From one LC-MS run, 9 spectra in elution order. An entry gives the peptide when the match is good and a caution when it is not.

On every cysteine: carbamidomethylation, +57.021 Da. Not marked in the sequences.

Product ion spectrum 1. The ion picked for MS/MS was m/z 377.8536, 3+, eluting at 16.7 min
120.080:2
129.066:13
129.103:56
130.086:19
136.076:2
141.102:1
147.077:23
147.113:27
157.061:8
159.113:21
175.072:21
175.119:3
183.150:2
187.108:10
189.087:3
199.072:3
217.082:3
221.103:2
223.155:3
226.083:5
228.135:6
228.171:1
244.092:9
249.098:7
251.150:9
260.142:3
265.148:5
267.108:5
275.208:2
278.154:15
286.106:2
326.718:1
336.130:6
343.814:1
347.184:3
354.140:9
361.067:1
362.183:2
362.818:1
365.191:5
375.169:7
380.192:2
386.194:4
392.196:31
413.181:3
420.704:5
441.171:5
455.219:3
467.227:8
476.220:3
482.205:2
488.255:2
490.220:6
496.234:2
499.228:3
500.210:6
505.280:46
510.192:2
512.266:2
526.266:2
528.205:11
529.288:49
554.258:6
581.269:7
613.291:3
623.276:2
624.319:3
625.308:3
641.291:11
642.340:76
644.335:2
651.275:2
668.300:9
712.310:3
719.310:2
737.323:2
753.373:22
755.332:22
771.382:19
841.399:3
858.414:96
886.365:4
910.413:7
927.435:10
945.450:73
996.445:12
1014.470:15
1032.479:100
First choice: VSSSEHLNMK [0.99]
Precursor mass error: -0.0 ppm; Share of listed intensity explained: 77%; Backbone bonds with an ion: 9 of 9; Protein match: ATP synthase subunit beta (PF3D7_1235700, Q8I0V2); Taxon: Plasmodium falciparum; Observed mass: 1130.539 Da
Ions assigned:
| m/z | ion |
|---|---|
| 129.103 | y1-H2O |
| 130.086 | y1-NH3 |
| 147.077 | int(SS-CO) |
| 147.113 | y1 |
| 157.061 | int(SS-H2O) |
| 159.113 | a2 |
| 175.072 | int(SS) |
| 187.108 | b2 |
| 189.087 | int(SE-CO) |
| 199.072 | int(SE-H2O) |
| 217.082 | int(SE) |
| 223.155 | int(HL-CO) |
| 228.135 | int(LN) |
| 249.098 | int(EH-H2O) |
| 251.150 | int(HL) |
| 260.142 | y2-H2O |
| 267.108 | int(EH) |
| 278.154 | y2 |
| 336.130 | int(SEH-H2O) |
| 354.140 | int(SEH) |
| 362.183 | int(EHL-H2O) |
| 365.191 | int(HLN) |
| 375.169 | y3-NH3 |
| 380.192 | int(EHL) |
| 386.194 | y6 2+ |
| 392.196 | y3 |
| 420.704 | y7-H2O 2+ |
| 441.171 | int(SSEH) |
| 467.227 | int(SEHL) |
| 488.255 | y4-NH3 |
| 490.220 | b5 |
| 496.234 | int(HLNM) |
| 505.280 | y4 |
| 625.308 | y5-NH3 |
| 642.340 | y5 |
| 753.373 | y6-H2O |
| 771.382 | y6 |
| 858.414 | y7 |
| 927.435 | y8-H2O |
| 945.450 | y8 |
| 1014.470 | y9-H2O |
| 1032.479 | y9 |

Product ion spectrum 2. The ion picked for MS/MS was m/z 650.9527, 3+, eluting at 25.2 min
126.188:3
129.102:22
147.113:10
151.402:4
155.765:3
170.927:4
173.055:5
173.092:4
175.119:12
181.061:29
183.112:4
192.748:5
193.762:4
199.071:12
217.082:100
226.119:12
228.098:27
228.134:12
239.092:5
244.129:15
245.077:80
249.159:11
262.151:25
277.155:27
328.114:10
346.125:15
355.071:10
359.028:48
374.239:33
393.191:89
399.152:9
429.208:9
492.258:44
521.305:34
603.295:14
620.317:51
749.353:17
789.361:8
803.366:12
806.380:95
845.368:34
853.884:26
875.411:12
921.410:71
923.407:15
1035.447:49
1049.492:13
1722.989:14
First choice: DETADKNAANN(+0.98)GEQVMSR [0.99]
Precursor mass error: -1.1 ppm; Share of listed intensity explained: 69%; Backbone bonds with an ion: 12 of 17; Protein match: Knob-associated histidine-rich protein (PF3D7_0202000, Q9TY99); Taxon: Plasmodium falciparum; Observed mass: 1949.836 Da
Ions assigned:
| m/z | ion |
|---|---|
| 173.055 | int(N(+0.98)G) |
| 173.092 | int(TA) |
| 175.119 | y1 |
| 217.082 | a2 |
| 228.134 | int(QV) |
| 244.129 | int(DK) |
| 245.077 | b2 |
| 262.151 | y2 |
| 328.114 | b3-H2O |
| 346.125 | b3 |
| 393.191 | y3 |
| 399.152 | b4-H2O |
| 429.208 | int(ADKN) |
| 492.258 | y4 |
| 603.295 | y5-NH3 |
| 620.317 | y5 |
| 749.353 | y6 |
| 789.361 | y7-NH3 |
| 803.366 | y15 2+ |
| 806.380 | y7 |
| 845.368 | b8 |
| 853.884 | y16 2+ |
| 921.410 | y8 |
| 1035.447 | y9 |

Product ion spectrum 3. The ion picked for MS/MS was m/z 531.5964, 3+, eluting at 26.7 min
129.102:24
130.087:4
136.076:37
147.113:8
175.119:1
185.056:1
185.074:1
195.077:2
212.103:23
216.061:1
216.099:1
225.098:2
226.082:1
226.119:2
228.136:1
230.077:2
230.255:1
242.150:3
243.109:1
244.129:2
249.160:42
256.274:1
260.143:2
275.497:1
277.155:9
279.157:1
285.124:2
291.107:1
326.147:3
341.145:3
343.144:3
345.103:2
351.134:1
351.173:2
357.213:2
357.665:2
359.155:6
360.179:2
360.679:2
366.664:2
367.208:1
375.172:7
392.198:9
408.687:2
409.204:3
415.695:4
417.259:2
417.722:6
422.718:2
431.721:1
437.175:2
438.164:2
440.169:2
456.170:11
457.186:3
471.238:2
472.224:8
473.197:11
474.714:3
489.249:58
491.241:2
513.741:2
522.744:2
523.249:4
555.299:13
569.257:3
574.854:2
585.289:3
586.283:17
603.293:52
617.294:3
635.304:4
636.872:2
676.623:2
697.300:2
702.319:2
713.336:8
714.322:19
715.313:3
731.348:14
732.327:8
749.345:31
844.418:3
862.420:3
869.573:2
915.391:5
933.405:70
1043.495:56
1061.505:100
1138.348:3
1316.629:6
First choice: YIKDN(+0.98)NLQNPNMK [0.90]; YIKDNN(+0.98)LQNPNMK [0.10]
Precursor mass error: +0.6 ppm; Share of listed intensity explained: 53%; Backbone bonds with an ion: 8 of 12; Protein match: SWIB/MDM2 domain-containing protein (PF3D7_0518200, C0H4E7); Taxon: Plasmodium falciparum; Observed mass: 1591.767 Da
Ions assigned (best match):
| m/z | ion |
|---|---|
| 129.102 | y1-H2O |
| 130.087 | y1-NH3 |
| 136.076 | imm(Y) |
| 147.113 | y1 |
| 212.103 | int(NP) |
| 228.136 | int(NL) |
| 230.077 | int(N(+0.98)N) |
| 242.150 | int(LQ) |
| 243.109 | int(QN) |
| 244.129 | int(KD) |
| 249.160 | a2 |
| 260.143 | y2-H2O |
| 277.155 | b2 |
| 326.147 | int(NPN) |
| 343.144 | int(PNM) |
| 345.103 | int(DN(+0.98)N) |
| 357.213 | int(IKD) |
| 357.665 | y6-NH3 2+ |
| 359.155 | int(KDN(+0.98)) |
| 366.664 | b6-NH3 2+ |
| 375.172 | b6 2+ |
| 392.198 | y3 |
| 422.718 | y7 2+ |
| 431.721 | b7 2+ |
| 457.186 | int(NPNM) |
| 471.238 | y8-NH3 2+ |
| 472.224 | y4-NH3 |
| 473.197 | int(KDN(+0.98)N) |
| 489.249 | y4 |
| 603.293 | y5 |
| 617.294 | b5-H2O |
| 635.304 | b5 |
| 714.322 | y6-NH3 |
| 715.313 | b12-NH3 2+ |
| 731.348 | y6 |
| 732.327 | b6-NH3 |
| 749.345 | b6 |
| 844.418 | y7 |
| 862.420 | b7 |
| 1316.629 | y11 |

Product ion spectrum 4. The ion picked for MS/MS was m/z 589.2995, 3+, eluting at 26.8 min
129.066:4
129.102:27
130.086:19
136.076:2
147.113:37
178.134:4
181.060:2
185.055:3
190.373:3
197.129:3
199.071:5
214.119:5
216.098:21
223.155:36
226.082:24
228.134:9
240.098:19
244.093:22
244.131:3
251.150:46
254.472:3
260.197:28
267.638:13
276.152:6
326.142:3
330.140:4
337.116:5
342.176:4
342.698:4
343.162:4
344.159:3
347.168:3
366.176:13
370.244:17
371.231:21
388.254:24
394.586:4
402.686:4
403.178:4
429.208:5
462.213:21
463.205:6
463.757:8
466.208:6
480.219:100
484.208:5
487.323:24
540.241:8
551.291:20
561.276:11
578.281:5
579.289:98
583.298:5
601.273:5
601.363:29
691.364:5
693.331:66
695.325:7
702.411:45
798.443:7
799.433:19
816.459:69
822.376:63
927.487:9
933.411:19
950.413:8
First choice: HIN(+0.98)NVNEQNTNVQIK [0.90]; HINN(+0.98)VNEQNTNVQIK [0.10]
Precursor mass error: +0.7 ppm; Share of listed intensity explained: 87%; Backbone bonds with an ion: 13 of 14; Protein match: Myosin essential light chain ELC (PF3D7_1017500, Q8IJM4); Taxon: Plasmodium falciparum; Observed mass: 1764.877 Da
Ions assigned (best match):
| m/z | ion |
|---|---|
| 129.102 | y1-H2O |
| 130.086 | y1-NH3 |
| 147.113 | y1 |
| 214.119 | int(NV) |
| 216.098 | int(NT) |
| 223.155 | a2 |
| 226.082 | int(NE-H2O) |
| 228.134 | int(VQ) |
| 244.093 | int(NE) |
| 251.150 | b2 |
| 260.197 | y2 |
| 330.140 | int(NTN) |
| 342.176 | int(NVQ) |
| 343.162 | int(IN(+0.98)N) |
| 347.168 | b6 2+ |
| 366.176 | b3 |
| 370.244 | y3-H2O |
| 371.231 | y3-NH3 |
| 388.254 | y3 |
| 402.686 | b7-H2O 2+ |
| 403.178 | b7-NH3 2+ |
| 429.208 | int(NTNV) |
| 462.213 | b4-H2O |
| 463.757 | y8-H2O 2+ |
| 480.219 | b4 |
| 487.323 | y4 |
| 551.291 | a5 |
| 561.276 | b5-H2O |
| 579.289 | b5 |
| 583.298 | prec-H2O 3+ |
| 601.363 | y5 |
| 693.331 | b6 |
| 702.411 | y6 |
| 798.443 | y7-H2O |
| 799.433 | y7-NH3 |
| 816.459 | y7 |
| 822.376 | b7 |
| 927.487 | y8-NH3 |
| 933.411 | b8-NH3 |

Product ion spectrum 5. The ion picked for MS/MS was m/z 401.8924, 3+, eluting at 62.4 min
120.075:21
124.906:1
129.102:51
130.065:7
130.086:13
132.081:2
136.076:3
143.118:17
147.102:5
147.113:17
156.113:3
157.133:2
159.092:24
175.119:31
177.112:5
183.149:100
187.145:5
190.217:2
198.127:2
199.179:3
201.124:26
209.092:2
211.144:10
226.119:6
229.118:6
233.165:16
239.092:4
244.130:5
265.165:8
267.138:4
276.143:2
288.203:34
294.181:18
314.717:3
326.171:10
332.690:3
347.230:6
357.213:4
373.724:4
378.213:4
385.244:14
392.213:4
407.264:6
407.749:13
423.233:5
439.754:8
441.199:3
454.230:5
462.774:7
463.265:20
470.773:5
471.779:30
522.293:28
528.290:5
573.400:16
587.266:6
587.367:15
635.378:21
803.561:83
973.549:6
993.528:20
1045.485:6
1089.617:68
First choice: (+26.02)-AIDDKIDLFK [0.85]
Precursor mass error: +0.6 ppm; Share of listed intensity explained: 36%; Backbone bonds with an ion: 8 of 9; Protein match: Merozoite surface protein 1 (MSP1, Q8I0U8); Taxon: Plasmodium falciparum; Observed mass: 1202.655 Da
Ions assigned:
| m/z | ion |
|---|---|
| 129.102 | y1-H2O |
| 130.086 | y1-NH3 |
| 147.113 | y1 |
| 183.149 | a2 |
| 211.144 | b2 |
| 276.143 | b5-H2O 2+ |
| 294.181 | y2 |
| 326.171 | b3 |
| 332.690 | b6-H2O 2+ |
| 357.213 | int(DKI) |
| 373.724 | y6-NH3 2+ |
| 407.264 | y3 |
| 439.754 | y7 2+ |
| 441.199 | b4 |
| 522.293 | y4 |
| 635.378 | y5 |
| 993.528 | y8 |

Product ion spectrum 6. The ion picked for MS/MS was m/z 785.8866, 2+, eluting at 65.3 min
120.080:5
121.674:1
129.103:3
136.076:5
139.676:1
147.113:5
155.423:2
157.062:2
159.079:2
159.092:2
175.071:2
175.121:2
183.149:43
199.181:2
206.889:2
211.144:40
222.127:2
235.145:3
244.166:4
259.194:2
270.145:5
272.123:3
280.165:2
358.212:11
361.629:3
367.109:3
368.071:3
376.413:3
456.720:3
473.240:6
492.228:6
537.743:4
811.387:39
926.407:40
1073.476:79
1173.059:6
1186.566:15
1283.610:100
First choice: SSIPLFN(+0.98)GVYSEEK [0.99]
Precursor mass error: +1.5 ppm; Share of listed intensity explained: 89%; Backbone bonds with an ion: 8 of 13; Protein match: Protein phosphatase, putative (PF3D7_1127000, Q8II93); Taxon: Plasmodium falciparum; Observed mass: 1569.759 Da
Ions assigned:
| m/z | ion |
|---|---|
| 120.080 | imm(F) |
| 129.103 | y1-H2O |
| 136.076 | imm(Y) |
| 147.113 | y1 |
| 157.062 | b2-H2O |
| 175.071 | b2 |
| 183.149 | int(IP-CO) |
| 211.144 | int(IP) |
| 270.145 | b3-H2O |
| 272.123 | int(N(+0.98)GV) |
| 358.212 | int(PLF) |
| 473.240 | int(PLFN(+0.98)) |
| 492.228 | y4 |
| 811.387 | y7 |
| 926.407 | y8 |
| 1073.476 | y9 |
| 1186.566 | y10 |
| 1283.610 | y11 |

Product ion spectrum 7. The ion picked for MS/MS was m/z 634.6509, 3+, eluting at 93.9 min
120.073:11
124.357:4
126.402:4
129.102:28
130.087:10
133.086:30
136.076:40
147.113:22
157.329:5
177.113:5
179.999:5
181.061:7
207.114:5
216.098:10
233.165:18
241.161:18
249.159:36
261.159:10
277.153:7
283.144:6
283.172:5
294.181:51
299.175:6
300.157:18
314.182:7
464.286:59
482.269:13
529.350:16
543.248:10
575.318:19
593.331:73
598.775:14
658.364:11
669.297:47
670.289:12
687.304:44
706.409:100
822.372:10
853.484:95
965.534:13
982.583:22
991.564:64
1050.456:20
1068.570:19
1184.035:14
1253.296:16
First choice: KANNN(+0.98)GSFSQFLEGLFK [0.80]; KANN(+0.98)NGSFSQFLEGLFK [0.15]
Protein match: Acyl-CoA synthetase (PF3D7_0731600, Q8I6Z1); Taxon: Plasmodium falciparum; Observed mass: 1900.931 Da
Ions assigned (best match):
| m/z | ion |
|---|---|
| 129.102 | y1-H2O |
| 130.087 | y1-NH3 |
| 147.113 | y1 |
| 216.098 | int(SQ) |
| 233.165 | int(FL-CO) |
| 261.159 | int(FL) |
| 277.153 | y2-NH3 |
| 294.181 | y2 |
| 300.157 | int(LEG) |
| 314.182 | b3 |
| 464.286 | y4 |
| 482.269 | y8-H2O 2+ |
| 543.248 | b5 |
| 575.318 | y5-H2O |
| 593.331 | y5 |
| 598.775 | b11 2+ |
| 669.297 | b7-H2O |
| 670.289 | b7-NH3 |
| 687.304 | b7 |
| 706.409 | y6 |
| 853.484 | y7 |
| 1068.570 | y9 |

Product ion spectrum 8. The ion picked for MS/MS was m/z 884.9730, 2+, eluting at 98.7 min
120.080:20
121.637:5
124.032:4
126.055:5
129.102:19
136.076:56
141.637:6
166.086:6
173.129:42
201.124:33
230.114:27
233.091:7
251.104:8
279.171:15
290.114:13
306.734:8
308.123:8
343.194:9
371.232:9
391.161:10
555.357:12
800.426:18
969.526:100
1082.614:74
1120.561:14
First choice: KLEALEDAVLTGYSLF [0.90]
Precursor mass error: +1.1 ppm; Share of listed intensity explained: 79%; Backbone bonds with an ion: 6 of 15; Protein match: Merozoite surface protein 1 (MSP1, Q8I0U8); Taxon: Plasmodium falciparum; Observed mass: 1767.931 Da
Ions assigned:
| m/z | ion |
|---|---|
| 120.080 | imm(F) |
| 136.076 | imm(Y) |
| 166.086 | y1 |
| 173.129 | int(SL-CO) |
| 201.124 | int(SL) |
| 251.104 | int(YS) |
| 279.171 | y2 |
| 290.114 | int(GYS-H2O) |
| 308.123 | int(GYS) |
| 371.232 | b3 |
| 555.357 | b5 |
| 800.426 | y7 |
| 969.526 | b9 |
| 1082.614 | b10 |

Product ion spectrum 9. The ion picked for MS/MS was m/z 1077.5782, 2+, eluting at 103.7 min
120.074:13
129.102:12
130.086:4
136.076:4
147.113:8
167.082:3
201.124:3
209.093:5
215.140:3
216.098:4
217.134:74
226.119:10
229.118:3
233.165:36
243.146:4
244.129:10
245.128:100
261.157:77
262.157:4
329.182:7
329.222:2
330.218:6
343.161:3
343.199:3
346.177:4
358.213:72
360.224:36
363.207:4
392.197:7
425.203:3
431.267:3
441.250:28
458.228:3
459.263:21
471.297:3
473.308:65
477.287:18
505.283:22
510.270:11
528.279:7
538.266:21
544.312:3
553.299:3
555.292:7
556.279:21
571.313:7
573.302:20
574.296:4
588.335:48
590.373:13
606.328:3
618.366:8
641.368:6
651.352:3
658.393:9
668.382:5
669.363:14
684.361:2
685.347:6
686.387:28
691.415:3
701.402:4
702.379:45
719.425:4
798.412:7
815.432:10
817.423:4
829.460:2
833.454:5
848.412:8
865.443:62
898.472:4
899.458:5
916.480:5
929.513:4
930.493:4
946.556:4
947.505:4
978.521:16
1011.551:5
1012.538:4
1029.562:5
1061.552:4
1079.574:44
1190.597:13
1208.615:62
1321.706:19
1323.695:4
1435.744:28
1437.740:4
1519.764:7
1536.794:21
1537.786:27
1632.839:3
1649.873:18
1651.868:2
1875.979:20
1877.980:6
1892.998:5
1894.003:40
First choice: FLPFLTNIETLYNN(+0.98)LVNK [0.99]
Precursor mass error: +0.5 ppm; Share of listed intensity explained: 80%; Backbone bonds with an ion: 16 of 17; Protein match: Merozoite surface protein 1 (MSP1, Q8I0U8); Taxon: Plasmodium falciparum; Observed mass: 2153.142 Da
Ions assigned:
| m/z | ion |
|---|---|
| 129.102 | y1-H2O |
| 130.086 | y1-NH3 |
| 136.076 | imm(Y) |
| 147.113 | y1 |
| 201.124 | int(N(+0.98)L-CO) |
| 215.140 | int(LT) |
| 216.098 | int(TN) |
| 217.134 | int(PF-CO) |
| 229.118 | int(N(+0.98)L) |
| 233.165 | a2 |
| 243.146 | b2-H2O |
| 244.129 | y2-NH3 |
| 245.128 | int(PF) |
| 261.157 | b2 |
| 329.182 | int(LTN) |
| 330.218 | a3 |
| 343.161 | int(NN(+0.98)L) |
| 343.199 | y3-NH3 |
| 358.213 | b3 |
| 360.224 | y3 |
| 458.228 | int(TNIE) |
| 459.263 | int(PFLT) |
| 471.297 | int(LPFL) |
| 473.308 | y4 |
| 477.287 | a4 |
| 505.283 | b4 |
| 571.313 | y5-NH3 |
| 573.302 | int(PFLTN) |
| 588.335 | y5 |
| 590.373 | a5 |
| 618.366 | b5 |
| 685.347 | y6-NH3 |
| 686.387 | int(PFLTNI) |
| 701.402 | b6-H2O |
| 702.379 | y6 |
| 833.454 | b7 |
| 848.412 | y7-NH3 |
| 865.443 | y7 |
| 929.513 | b8-NH3 |
| 947.505 | y16 2+ |
| 978.521 | y8 |
| 1079.574 | y9 |
| 1190.597 | y10-H2O |
| 1208.615 | y10 |
| 1321.706 | y11 |
| 1435.744 | y12 |
| 1519.764 | y13-NH3 |
| 1536.794 | y13 |
| 1537.786 | y13 isotope |
| 1632.839 | y14-NH3 |
| 1649.873 | y14 |
| 1875.979 | b16-H2O |
| 1894.003 | b16 |

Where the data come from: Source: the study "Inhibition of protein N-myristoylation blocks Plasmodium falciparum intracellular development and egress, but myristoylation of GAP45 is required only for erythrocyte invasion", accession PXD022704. Sampled organism(s): Plasmodium falciparum 3D7. Experimental condition: strain: 3D7; material: schizont-stage parasites (saponin-lysed infected erythrocytes); treatment: vehicle (DMSO); time: 11 hours labelling, 34 to 45 hours post-invasion; medium: RPMI 1640 with Albumax II; extract: YnMyr-labelled proteins, neutravidin enriched. Peptides were generated by digestion with trypsin. Which instrument? Q Exactive.